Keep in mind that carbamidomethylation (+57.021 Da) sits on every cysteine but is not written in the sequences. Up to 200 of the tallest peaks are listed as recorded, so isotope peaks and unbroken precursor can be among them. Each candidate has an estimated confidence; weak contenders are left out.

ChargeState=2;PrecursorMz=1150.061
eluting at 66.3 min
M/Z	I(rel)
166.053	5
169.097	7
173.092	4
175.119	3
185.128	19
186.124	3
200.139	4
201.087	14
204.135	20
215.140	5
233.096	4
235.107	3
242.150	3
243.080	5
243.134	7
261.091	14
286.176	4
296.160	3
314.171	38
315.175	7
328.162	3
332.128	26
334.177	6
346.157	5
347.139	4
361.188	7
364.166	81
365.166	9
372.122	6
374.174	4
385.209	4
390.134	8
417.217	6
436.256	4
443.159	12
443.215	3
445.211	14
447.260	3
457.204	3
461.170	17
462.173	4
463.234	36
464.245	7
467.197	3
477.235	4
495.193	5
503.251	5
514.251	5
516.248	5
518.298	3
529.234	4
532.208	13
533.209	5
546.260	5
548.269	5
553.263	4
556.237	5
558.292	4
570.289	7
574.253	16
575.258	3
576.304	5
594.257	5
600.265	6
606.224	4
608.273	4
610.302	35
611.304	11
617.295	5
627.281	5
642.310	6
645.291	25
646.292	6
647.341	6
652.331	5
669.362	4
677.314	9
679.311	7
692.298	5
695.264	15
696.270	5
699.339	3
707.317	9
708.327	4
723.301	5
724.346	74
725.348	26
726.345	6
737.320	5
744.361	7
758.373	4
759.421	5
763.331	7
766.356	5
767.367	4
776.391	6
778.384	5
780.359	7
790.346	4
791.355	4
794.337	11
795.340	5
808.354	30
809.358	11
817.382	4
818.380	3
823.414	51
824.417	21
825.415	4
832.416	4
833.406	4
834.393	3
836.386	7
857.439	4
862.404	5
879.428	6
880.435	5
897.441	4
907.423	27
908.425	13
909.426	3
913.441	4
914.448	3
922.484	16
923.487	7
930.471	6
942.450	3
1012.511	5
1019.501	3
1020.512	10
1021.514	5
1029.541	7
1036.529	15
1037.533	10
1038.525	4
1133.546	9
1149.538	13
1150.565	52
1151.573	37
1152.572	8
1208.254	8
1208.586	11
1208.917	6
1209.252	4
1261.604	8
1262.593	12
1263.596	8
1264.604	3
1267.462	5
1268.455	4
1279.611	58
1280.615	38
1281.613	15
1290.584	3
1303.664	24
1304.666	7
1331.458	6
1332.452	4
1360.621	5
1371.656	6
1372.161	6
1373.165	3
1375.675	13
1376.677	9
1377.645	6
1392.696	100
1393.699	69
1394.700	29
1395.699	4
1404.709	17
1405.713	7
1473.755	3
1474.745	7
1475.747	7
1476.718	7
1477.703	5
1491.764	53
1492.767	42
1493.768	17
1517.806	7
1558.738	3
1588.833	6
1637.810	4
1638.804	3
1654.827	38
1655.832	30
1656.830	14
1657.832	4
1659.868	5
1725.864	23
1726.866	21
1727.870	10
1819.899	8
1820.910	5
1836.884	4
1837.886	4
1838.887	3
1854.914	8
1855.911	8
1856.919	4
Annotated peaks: 204.14: y2 | 364.17: y3 | 463.23: y4 | 610.30: y5 | 724.35: y6 | 823.41: y7 | 922.48: y8 | 1036.53: y9 | 1279.61: y11 | 1392.70: y12 | 1491.76: y13 | 1654.83: y14 | 1725.86: y15 | 1854.91: y16 | 185.13: b2 | 314.17: b3 | 445.21: b4 | 574.25: b5 | 645.29: b6 | 808.35: b7 | 907.42: b8 | 1020.51: b9 | 1377.65: b12 | 1476.72: b13 | 1836.88: b16 | 186.12: y2-H2O | 346.16: y3-H2O | 347.14: y3-NH3 | 707.32: y6-NH3 | 1019.50: y9-NH3 | 1133.55: y10-NH3 | 1261.60: y11-H2O | 1262.59: y11-NH3 | 1375.68: y12-NH3 | 1473.76: y13-H2O | 1474.75: y13-NH3 | 1637.81: y14-NH3 | 296.16: b3-H2O | 627.28: b6-H2O | 790.35: b7-H2O | 1360.62: b12-NH3 | 1558.74: b14-NH3 | 286.18: a3 | 417.22: a4 | 546.26: a5 | 617.30: a6 | 780.36: a7 | 879.43: a8 | 173.09: int(AE-CO) | 201.09: int(AE) | 215.14: int(LE-CO) | 233.10: int(EM-CO) | 235.11: int(AY) | 243.08: int(EM-H2O) | 243.13: int(LE) | 261.09: int(EM) | 328.16: int(NNV) | 332.13: int(AEM) | 334.18: int(AYV) | 361.19: int(VNF) | 372.12: int(EME-H2O) | 390.13: int(EME) | 447.26: int(AYVL) | 457.20: int(ENNV) | 461.17: int(AEME) | 495.19: int(MEAY) | 315.18: b3 isotope | 365.17: y3 isotope | 462.17: int(AEME) isotope | 575.26: b5 isotope | 611.30: y5 isotope | 646.29: b6 isotope | 708.33: y6-NH3 isotope | 725.35: y6 isotope | 726.35: y6 2nd isotope | 791.36: b7-H2O isotope | 809.36: b7 isotope | 824.42: y7 isotope | 825.42: y7 2nd isotope | 880.44: a8 isotope | 908.43: b8 isotope | 909.43: b8 2nd isotope | 923.49: y8 isotope | 1021.51: b9 isotope | 1037.53: y9 isotope | 1263.60: y11-NH3 isotope | 1264.60: y11-NH3 2nd isotope | 1280.62: y11 isotope | 1281.61: y11 2nd isotope | 1376.68: y12-NH3 isotope | 1393.70: y12 isotope | 1394.70: y12 2nd isotope | 1395.70: y12 3rd isotope | 1475.75: y13-NH3 isotope | 1492.77: y13 isotope | 1493.77: y13 2nd isotope | 1638.80: y14-NH3 isotope | 1655.83: y14 isotope | 1656.83: y14 2nd isotope | 1657.83: y14 3rd isotope | 1726.87: y15 isotope | 1727.87: y15 2nd isotope | 1837.89: b16 isotope | 1838.89: b16 2nd isotope | 1855.91: y16 isotope | 1856.92: y16 2nd isotope
Best match: LAEMEAYVLENNVVNFVCGK [near certain, 99%]
Modified residues: only the fixed ones | Elemental formula: C101H159N25O32S2 | Monoisotopic mass: 2298.1024 Da | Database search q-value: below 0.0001 | Protein match: Trigger factor (tig, Q0KBK5) | Position in protein: 410-429 | Neutral mass: 2298.107 Da | Stretches of unproven order: L1-A2, E10-N11, G19-K20

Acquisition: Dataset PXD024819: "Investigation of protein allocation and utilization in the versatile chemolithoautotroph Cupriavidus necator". The sample was sourced from Cupriavidus necator H16. Conditions of this sample: strain: H16 (DSM 428); genome: GCA_000009285.2; material: whole cells; setting: chemostat steady state; medium: minimal medium, ammonium limitation (fructose carbon source); dilution rate: 0.20 per hour. Proteolytic enzyme: trypsin. Peptides were fragmented with HCD and the spectra were recorded on Q Exactive HF.